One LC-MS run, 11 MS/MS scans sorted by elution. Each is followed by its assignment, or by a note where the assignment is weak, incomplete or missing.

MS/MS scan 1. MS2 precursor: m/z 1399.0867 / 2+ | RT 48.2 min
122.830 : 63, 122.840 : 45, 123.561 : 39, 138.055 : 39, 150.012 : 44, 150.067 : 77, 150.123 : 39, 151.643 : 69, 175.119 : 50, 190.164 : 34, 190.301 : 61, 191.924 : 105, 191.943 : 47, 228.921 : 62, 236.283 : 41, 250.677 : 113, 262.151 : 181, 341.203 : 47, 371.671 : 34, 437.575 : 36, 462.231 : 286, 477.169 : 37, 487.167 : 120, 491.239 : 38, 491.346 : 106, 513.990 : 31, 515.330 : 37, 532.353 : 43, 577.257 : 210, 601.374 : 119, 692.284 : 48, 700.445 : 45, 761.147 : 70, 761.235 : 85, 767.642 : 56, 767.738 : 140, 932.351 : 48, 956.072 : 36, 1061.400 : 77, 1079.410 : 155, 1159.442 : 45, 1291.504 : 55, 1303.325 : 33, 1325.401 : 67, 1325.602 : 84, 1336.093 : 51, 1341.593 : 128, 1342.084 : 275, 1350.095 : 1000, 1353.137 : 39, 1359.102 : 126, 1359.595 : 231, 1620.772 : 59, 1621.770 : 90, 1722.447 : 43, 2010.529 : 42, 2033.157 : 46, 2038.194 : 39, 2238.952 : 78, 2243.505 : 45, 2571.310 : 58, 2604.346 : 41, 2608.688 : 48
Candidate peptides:
- [TMTpro]-RAS[Phospho]VC[Carbamidomethyl]AEAYNPDEEEDDAESR | confident
Formula: C103[13C]7H171N30[15N]2O49PS
Bond coverage: 8 of 20
Protein's organism: Mus musculus
Observed mass: 2796.159 Da
Residues the ladder does not order: R1-A2, S3-N10, P11-D12, A18-E19
Fragment ions: 175.119 y1; 262.151 y2; 462.231 y4; 515.330 b2-NH3; 532.353 b2; 577.257 y5; 601.374 b3-H3PO4; 692.284 y6; 700.445 b4-H3PO4; 932.351 y8-H2O; 1061.400 y9-H2O; 1079.410 y9; 1291.504 y11; 1350.095 p-H3PO4++; 1620.772 b12-H3PO4; 1621.770 b12-H3PO4 isotope

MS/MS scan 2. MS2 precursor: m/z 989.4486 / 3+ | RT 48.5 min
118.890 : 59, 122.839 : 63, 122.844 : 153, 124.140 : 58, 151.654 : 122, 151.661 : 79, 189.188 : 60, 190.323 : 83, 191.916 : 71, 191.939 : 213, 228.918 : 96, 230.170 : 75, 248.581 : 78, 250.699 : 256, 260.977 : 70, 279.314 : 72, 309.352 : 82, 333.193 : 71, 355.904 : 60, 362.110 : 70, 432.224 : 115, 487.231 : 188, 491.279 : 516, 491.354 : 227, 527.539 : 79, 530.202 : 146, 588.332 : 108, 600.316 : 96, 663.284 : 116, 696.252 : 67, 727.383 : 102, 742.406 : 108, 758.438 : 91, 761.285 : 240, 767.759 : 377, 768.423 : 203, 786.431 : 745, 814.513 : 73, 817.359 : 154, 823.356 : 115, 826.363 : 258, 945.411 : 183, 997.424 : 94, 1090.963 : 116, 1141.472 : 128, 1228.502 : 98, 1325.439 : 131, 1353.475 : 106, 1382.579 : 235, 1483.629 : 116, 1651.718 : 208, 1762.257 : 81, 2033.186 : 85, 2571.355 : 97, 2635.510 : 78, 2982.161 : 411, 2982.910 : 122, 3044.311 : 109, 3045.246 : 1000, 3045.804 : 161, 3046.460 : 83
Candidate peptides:
- [TMTpro]-GEPPTPPS[Phospho]PAPATGPSGSSSGSSEGSSGR | fairly confident
Formula: C112[13C]7H190N33[15N]2O51P
Bond coverage: 11 of 28
Protein's organism: Mus musculus
Observed mass: 2965.324 Da
Residues the ladder does not order: G1-E2, P4-T5, P6-A10, P11-A12, G17-S18, G21-R29
Fragment ions: 362.110 PPS[Phospho] internal; 491.279 b2; 530.202 PPS[Phospho]PA internal; 588.332 b3; 663.284 y15++; 758.438 a5; 768.423 b5-H2O; 786.431 b5; 817.359 y19-H2O++; 823.356 y9; 826.363 y19++; 997.424 y11; 1090.963 y24++; 1141.472 y13; 1228.502 y14; 1382.579 y16; 1483.629 y17; 1651.718 y19

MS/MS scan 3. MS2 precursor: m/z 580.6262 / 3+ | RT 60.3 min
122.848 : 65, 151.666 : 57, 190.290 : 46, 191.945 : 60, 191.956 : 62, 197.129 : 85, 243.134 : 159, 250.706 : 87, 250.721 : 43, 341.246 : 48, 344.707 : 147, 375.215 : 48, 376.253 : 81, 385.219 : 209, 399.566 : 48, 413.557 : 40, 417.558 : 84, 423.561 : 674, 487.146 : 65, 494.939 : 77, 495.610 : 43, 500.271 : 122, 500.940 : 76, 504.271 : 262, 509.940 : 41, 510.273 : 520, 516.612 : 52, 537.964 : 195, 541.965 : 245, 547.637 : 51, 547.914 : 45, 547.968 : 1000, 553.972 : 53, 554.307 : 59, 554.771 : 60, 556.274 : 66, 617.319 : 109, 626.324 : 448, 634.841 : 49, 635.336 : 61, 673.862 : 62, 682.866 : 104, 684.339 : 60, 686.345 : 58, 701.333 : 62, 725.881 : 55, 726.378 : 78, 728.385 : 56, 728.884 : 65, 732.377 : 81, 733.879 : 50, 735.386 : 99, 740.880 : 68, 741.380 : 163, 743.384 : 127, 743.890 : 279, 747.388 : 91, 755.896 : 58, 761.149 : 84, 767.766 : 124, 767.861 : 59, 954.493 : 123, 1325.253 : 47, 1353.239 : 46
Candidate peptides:
- [TMTpro]-AS[Phospho]SRPRPDDLEI | tentative
- [TMTpro]-ASS[Phospho]RPRPDDLEI | tentative
Protein's organism: Mus musculus
Observed mass: 1738.857 Da
Fragment ions (top candidate): 243.134 y2-H2O; 344.707 b4-H3PO4++; 376.253 b1; 547.968 p-H3PO4+++; 626.324 b8++; 634.841 b9-H3PO4++; 701.333 y6; 755.896 b11-H3PO4++; 954.493 y8

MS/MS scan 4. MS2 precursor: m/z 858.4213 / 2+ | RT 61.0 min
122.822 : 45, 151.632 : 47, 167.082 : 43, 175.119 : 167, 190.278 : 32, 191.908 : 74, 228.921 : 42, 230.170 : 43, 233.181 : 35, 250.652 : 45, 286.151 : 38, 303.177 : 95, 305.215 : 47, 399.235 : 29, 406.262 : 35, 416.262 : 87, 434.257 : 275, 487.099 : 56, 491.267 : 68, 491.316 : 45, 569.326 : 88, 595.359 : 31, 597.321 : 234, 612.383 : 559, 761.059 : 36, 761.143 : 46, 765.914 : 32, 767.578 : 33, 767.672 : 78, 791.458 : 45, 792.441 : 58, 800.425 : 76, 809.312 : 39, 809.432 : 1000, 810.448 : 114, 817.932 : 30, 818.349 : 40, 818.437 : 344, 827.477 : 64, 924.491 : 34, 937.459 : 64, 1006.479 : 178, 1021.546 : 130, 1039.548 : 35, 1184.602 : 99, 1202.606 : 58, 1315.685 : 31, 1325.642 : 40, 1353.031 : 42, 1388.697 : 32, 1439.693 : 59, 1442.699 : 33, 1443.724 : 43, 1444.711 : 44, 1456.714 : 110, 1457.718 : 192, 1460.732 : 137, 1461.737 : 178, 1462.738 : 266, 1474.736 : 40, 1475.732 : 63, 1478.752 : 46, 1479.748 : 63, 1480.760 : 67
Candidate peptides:
- [TMTpro]-EYPDQS[Phospho]PVLQR | confident
Formula: C66[13C]7H116N17[15N]2O26P
Bond coverage: 7 of 10
Protein's organism: Mus musculus
Observed mass: 1714.828 Da
Residues the ladder does not order: P3-Q5, P7-V8
Fragment ions: 175.119 y1; 286.151 y2-NH3; 303.177 y2; 305.215 cleaved tag; 399.235 y3-NH3; 406.262 a1; 416.262 y3; 434.257 b1; 569.326 a2; 595.359 y5-NH3; 597.321 b2; 612.383 y5; 809.432 p-H3PO4++; 924.491 y8-H3PO4; 937.459 b5; 1006.479 b6-H3PO4; 1021.546 y9-H3PO4; 1184.602 y10-H3PO4; 1202.606 b8-H3PO4; 1315.685 b9-H3PO4

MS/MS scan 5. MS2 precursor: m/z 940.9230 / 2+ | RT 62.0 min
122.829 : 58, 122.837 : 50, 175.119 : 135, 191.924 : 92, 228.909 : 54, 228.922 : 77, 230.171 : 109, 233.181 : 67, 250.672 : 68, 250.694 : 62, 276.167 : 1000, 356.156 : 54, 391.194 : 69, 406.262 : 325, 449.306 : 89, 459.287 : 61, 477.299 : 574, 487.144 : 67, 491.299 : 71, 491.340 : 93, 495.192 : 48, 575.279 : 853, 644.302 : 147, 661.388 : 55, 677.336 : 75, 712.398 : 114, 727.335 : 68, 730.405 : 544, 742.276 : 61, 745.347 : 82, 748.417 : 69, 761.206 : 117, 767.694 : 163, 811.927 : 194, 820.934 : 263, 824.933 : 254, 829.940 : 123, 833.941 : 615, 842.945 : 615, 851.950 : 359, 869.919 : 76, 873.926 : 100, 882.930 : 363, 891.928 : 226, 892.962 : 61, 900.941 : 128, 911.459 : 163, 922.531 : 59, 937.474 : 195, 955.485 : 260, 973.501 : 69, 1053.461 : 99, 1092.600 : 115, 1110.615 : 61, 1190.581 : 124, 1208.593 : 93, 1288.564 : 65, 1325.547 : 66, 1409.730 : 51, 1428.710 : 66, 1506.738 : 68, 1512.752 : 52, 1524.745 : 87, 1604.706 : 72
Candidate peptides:
- [TMTpro]-TAPSS[Phospho]PLTS[Phospho]PSDTR | confident
Formula: C66[13C]7H124N18[15N]2O33P2
Bond coverage: 9 of 13
Protein's organism: Mus musculus
Observed mass: 1879.831 Da
Residues the ladder does not order: P3-S4, P6-T8, P10-S11
Fragment ions: 175.119 y1; 276.167 y2; 391.194 y3; 406.262 b1; 449.306 a2; 459.287 b2-H2O; 477.299 b2; 575.279 y5; 644.302 y6-H3PO4; 661.388 b4; 730.405 b5-H3PO4; 742.276 y6; 745.347 y7-H3PO4; 891.928 p-H3PO4++; 955.485 y9-H3PO4; 1053.461 y9; 1208.593 b9-H3PO4; 1288.564 b9-H2O

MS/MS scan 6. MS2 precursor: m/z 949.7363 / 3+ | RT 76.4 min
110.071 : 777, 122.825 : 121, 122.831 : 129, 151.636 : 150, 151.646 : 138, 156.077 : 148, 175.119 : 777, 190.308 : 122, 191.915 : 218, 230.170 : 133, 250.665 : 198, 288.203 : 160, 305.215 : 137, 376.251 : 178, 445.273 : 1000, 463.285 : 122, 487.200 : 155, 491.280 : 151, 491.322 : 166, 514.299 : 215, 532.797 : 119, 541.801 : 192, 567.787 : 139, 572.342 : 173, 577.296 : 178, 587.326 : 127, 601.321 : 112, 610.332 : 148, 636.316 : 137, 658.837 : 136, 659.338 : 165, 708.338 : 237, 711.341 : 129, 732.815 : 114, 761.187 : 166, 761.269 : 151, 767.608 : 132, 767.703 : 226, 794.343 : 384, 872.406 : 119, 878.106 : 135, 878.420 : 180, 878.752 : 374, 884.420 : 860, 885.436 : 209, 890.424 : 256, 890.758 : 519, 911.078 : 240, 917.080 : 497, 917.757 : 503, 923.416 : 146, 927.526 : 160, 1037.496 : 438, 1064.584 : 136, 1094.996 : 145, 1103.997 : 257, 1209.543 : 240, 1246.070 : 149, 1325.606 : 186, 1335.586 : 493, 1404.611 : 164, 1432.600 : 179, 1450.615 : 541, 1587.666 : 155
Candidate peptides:
- [TMTpro]-AS[Phospho]PALGSGHHDGS[Phospho]GDSLEMSSLDR | confident
Formula: C103[13C]7H178N32[15N]2O48P2S
Bond coverage: 7 of 23
Observed mass: 2846.187 Da
Residues the ladder does not order: S2-A4, L5-S13, G14-D15, S16-E18, S20-D23
Fragment ions: 110.071 Imm-H; 175.119 y1; 305.215 cleaved tag; 376.251 b1; 445.273 b2-H3PO4; 532.797 b9-H3PO4++; 577.296 y5; 601.321 b10-H3PO4++; 658.837 b11-H3PO4++; 659.338 b11-H3PO4++ isotope; 708.338 y6; 711.341 b4; 794.343 y15-H3PO4++; 917.080 p-H3PO4+++; 927.526 b8-H3PO4; 1037.496 y9; 1064.584 b9-H3PO4; 1103.997 y22-H3PO4++; 1209.543 y11; 1335.586 y13-H3PO4; 1450.615 y14-H3PO4; 1587.666 y15-H3PO4

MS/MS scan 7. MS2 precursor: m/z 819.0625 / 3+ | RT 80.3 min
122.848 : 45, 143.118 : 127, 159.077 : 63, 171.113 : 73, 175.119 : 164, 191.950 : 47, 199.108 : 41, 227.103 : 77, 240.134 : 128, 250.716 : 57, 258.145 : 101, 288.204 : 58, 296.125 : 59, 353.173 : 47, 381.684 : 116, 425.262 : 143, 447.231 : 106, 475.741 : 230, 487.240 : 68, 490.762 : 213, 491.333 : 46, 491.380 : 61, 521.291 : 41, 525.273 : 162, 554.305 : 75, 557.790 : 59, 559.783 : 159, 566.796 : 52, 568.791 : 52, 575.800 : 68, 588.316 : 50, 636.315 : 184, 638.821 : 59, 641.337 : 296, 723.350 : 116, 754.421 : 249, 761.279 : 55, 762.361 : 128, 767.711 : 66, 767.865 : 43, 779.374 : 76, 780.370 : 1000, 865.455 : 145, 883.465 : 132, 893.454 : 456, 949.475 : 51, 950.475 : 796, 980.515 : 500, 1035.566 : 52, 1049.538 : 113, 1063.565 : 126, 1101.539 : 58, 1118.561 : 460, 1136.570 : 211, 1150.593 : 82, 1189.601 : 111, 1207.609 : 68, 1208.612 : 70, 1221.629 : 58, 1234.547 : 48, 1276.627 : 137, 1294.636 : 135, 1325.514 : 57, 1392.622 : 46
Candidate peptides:
- [TMTpro]-SEDSGIGLSASS[Phospho]PELSEHLR | confident
Formula: C93[13C]7H165N26[15N]2O41P
Bond coverage: 17 of 19
Protein's organism: Mus musculus
Observed mass: 2454.166 Da
Residues the ladder does not order: S1-E2, S11-S12
Fragment ions: 143.118 GI-CO internal; 159.077 SA internal; 171.113 GI internal; 175.119 y1; 199.108 PE-CO internal; 227.103 PE internal; 240.134 SGI-H2O internal; 258.145 SGI internal; 288.204 y2; 425.262 y3; 490.762 y8++; 521.291 b2; 525.273 y9-H3PO4++; 554.305 y4; 568.791 y10-H3PO4++; 636.315 b3; 641.337 y5; 723.350 b4; 754.421 y6; 762.361 b5-H2O; 780.370 b5; 865.455 y7-H2O; 883.465 y7; 893.454 b6; 950.475 b7; 980.515 y8; 1035.566 a8; 1049.538 y9-H3PO4; 1063.565 b8; 1136.570 y10-H3PO4; 1150.593 b9; 1207.609 y11-H3PO4; 1208.612 y11-H3PO4 isotope; 1221.629 b10; 1234.547 y10; 1294.636 y12-H3PO4; 1392.622 y12

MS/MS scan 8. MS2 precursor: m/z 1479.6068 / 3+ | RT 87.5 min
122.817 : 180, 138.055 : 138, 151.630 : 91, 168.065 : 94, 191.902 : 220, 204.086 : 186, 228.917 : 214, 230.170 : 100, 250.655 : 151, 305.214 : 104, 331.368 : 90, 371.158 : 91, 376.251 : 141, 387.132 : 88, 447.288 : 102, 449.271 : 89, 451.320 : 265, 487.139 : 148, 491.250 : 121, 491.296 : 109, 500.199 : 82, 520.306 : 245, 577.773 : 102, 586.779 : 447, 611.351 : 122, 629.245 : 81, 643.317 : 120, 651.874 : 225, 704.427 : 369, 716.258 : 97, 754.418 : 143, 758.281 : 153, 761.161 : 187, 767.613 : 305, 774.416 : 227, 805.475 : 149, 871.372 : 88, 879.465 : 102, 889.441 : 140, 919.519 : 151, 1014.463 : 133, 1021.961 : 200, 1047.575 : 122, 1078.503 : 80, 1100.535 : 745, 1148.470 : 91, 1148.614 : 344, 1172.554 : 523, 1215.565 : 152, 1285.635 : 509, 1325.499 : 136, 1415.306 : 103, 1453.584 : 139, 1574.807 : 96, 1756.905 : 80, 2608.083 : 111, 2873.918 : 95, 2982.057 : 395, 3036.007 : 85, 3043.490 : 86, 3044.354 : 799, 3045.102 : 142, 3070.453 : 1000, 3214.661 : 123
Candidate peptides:
- [TMTpro]-AASGITNQM[Oxidation]SIDELS[Phospho]PC[Carbamidomethyl]EEEAPSS[Phospho]PAEDEHNQNGNLD | doubtful
- [TMTpro]-AASGITNQM[Oxidation]S[Phospho]IDELSPC[Carbamidomethyl]EEEAPSS[Phospho]PAEDEHNQNGNLD | doubtful
- [TMTpro]-AASGITNQM[Oxidation]SIDELS[Phospho]PC[Carbamidomethyl]EEEAPS[Phospho]SPAEDEHNQNGNLD | doubtful
- [TMTpro]-AASGITNQM[Oxidation]SIDELSPC[Carbamidomethyl]EEEAPS[Phospho]S[Phospho]PAEDEHNQNGNLD | doubtful
Observed mass: 4435.799 Da
Fragment ions (top candidate): 305.214 cleaved tag; 376.251 b1; 447.288 b2; 704.427 b5; 805.475 b6; 919.519 b7; 1047.575 b8; 1574.807 b13-CH4SO

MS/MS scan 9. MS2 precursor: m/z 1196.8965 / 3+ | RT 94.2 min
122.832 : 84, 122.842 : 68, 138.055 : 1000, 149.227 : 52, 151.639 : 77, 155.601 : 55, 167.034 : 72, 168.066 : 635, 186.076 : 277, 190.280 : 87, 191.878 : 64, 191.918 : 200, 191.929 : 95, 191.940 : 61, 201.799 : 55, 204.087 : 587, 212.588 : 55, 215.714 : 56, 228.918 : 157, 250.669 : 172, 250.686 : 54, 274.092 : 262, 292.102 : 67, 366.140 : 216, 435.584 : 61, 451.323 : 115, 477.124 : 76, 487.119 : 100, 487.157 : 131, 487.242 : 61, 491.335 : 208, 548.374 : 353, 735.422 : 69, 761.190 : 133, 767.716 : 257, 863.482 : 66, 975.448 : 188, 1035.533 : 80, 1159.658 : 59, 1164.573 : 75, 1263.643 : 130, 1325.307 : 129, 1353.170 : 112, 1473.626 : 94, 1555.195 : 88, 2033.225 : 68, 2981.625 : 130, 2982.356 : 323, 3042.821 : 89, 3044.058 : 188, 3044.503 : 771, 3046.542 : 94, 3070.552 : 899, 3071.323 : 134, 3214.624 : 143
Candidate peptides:
- [TMTpro]-TDLTQGDEVIDTTSEAGETSSTSETT[Phospho]PK[TMTpro] | tentative
- [TMTpro]-TDLTQGDEVIDTTSEAGETSSTSET[Phospho]TPK[TMTpro] | doubtful
- [TMTpro]-TDLTQGDEVIDTTSEAGETSSTS[Phospho]ETTPK[TMTpro] | doubtful
- [TMTpro]-TDLTQGDEVIDTTSEAGETSS[Phospho]TSETTPK[TMTpro] | doubtful
Observed mass: 3587.668 Da
Fragment ions (top candidate): 451.323 y1; 548.374 y2; 735.422 b4; 863.482 b5; 1035.533 b7; 1164.573 b8; 1263.643 b9

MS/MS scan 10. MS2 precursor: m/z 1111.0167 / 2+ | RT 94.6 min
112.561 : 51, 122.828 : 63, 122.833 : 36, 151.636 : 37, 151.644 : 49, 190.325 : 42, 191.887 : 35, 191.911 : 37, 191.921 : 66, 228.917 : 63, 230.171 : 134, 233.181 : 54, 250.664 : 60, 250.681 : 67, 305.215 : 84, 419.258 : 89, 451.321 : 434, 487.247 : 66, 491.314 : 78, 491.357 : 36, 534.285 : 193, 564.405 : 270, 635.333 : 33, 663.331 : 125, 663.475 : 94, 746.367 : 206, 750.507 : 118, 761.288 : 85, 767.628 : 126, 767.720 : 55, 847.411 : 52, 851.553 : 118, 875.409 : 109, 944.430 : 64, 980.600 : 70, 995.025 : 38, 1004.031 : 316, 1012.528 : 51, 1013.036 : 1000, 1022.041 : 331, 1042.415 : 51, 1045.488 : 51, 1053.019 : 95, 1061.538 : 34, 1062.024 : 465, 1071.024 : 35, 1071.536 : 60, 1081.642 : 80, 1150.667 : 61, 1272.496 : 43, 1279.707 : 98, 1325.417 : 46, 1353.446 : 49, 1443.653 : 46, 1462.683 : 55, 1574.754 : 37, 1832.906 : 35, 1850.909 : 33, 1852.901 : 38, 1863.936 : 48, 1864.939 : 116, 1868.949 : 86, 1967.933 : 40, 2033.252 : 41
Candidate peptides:
- [TMTpro]-NDET[Phospho]ES[Phospho]TETSVLK[TMTpro] | confident
Formula: C74[13C]14H149N17[15N]4O40P2
Bond coverage: 10 of 12
Protein's organism: Mus musculus
Observed mass: 2220.019 Da
Residues the ladder does not order: T4-S6
Fragment ions: 305.215 cleaved tag; 419.258 b1; 451.321 y1; 534.285 b2; 564.405 y2; 635.333 a3; 663.331 b3; 663.475 y3; 746.367 b4-H3PO4; 750.507 y4; 851.553 y5; 875.409 b5-H3PO4; 980.600 y6; 1042.415 b6-H3PO4; 1062.024 p-H3PO4++; 1081.642 y7; 1150.667 y8-H3PO4; 1272.496 b8-H3PO4; 1279.707 y9-H3PO4; 1353.446 b8-NH3

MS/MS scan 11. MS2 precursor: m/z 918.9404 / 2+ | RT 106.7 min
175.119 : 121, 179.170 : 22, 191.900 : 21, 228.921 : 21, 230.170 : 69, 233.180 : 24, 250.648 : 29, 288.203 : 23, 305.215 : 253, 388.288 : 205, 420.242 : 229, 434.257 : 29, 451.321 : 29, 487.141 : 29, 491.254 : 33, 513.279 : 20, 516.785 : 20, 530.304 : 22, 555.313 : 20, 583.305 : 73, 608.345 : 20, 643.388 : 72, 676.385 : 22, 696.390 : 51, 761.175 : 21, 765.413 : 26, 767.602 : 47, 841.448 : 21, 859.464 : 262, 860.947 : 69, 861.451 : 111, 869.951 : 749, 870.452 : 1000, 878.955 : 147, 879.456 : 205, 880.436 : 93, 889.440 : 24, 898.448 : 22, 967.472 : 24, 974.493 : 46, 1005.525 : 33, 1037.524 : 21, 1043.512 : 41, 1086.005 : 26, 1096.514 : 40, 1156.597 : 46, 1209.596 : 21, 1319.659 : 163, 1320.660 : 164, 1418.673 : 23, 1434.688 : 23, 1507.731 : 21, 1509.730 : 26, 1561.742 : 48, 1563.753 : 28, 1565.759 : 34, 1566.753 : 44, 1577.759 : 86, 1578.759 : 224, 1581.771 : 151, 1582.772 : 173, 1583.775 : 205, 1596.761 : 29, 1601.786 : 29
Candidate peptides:
- [TMTpro]-DYLS[Phospho]DSELNQLR | confident
Formula: C69[13C]7H123N18[15N]2O30P
Bond coverage: 9 of 11
Protein's organism: Mus musculus
Observed mass: 1835.866 Da
Residues the ladder does not order: S6-E7, N9-Q10
Fragment ions: 175.119 y1; 288.203 y2; 305.215 cleaved tag; 420.242 b1; 513.279 y4-NH3; 530.304 y4; 555.313 a2; 583.305 b2; 643.388 y5; 696.390 b3; 765.413 b4-H3PO4; 841.448 y7-H2O; 859.464 y7; 869.951 p-H3PO4++; 870.452 p-H3PO4++ isotope; 880.436 b5-H3PO4; 967.472 b6-H3PO4; 974.493 y8; 1043.512 y9-H3PO4; 1096.514 b7-H3PO4; 1156.597 y10-H3PO4; 1209.596 b8-H3PO4; 1319.659 y11-H3PO4; 1320.660 y11-H3PO4 isotope

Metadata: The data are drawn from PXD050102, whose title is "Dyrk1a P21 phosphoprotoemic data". Sample source (organism): Mus musculus. Whole brains snap-frozen, trypsin-digested, fractionated by solid-phase extraction; phosphopeptides enriched by site-specific antibody immunoaffinity (protein A beads); LC-MS/MS on Orbitrap Fusion. Experimental condition: material: whole brain; time: postnatal day 21; extract: phosphopeptide immunoaffinity enrichment. The peptides result from digestion with trypsin. Fragmentation: HCD; instrument: Orbitrap Fusion.